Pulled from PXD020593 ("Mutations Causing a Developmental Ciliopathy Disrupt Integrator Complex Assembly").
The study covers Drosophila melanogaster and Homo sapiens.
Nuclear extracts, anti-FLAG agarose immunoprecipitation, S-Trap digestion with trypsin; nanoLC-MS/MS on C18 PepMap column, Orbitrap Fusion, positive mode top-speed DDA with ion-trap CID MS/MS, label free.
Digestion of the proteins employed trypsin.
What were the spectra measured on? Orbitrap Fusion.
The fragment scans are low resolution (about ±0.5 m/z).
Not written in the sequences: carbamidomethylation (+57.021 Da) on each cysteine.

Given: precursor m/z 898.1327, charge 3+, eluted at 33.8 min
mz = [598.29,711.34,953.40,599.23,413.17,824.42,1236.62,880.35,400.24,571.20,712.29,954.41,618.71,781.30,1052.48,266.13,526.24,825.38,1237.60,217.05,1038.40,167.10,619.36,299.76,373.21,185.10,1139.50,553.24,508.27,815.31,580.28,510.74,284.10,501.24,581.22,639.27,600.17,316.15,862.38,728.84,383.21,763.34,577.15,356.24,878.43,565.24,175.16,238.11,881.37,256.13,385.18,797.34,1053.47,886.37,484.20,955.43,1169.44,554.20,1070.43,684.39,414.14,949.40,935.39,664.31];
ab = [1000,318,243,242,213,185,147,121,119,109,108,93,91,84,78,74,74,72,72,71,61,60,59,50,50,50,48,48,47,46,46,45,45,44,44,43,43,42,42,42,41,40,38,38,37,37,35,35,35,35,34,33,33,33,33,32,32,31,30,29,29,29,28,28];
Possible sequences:
#1 TDVGPTPIVSAMTDAPSVEILPTPQR, probability 99%
Modifications: none
Error: -1.0 ppm
Matched intensity: 74%
Bond coverage: 17 of 25
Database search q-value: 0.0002
Taxon: Drosophila melanogaster
Observed mass: 2691.376 Da
Fragment matches:
175.16,y1
217.05,b2
316.15,b3
373.21,b4
400.24,y3
413.17,y7(2+)
501.24,y4
553.24,b6-18
571.20,b6
580.28,y5-18
598.29,y5
599.23,y5 isotope
618.71,y11(2+)
711.34,y6
712.29,y6 isotope
728.84,b15(2+)
763.34,b8-18
781.30,b8
824.42,y7
825.38,y7 isotope
862.38,b9-18
880.35,b9
881.37,b9 isotope
949.40,b10-18
953.40,y8
954.41,y8 isotope
1038.40,b11
1139.50,y10
1169.44,b12
1236.62,y11
1237.60,y11 isotope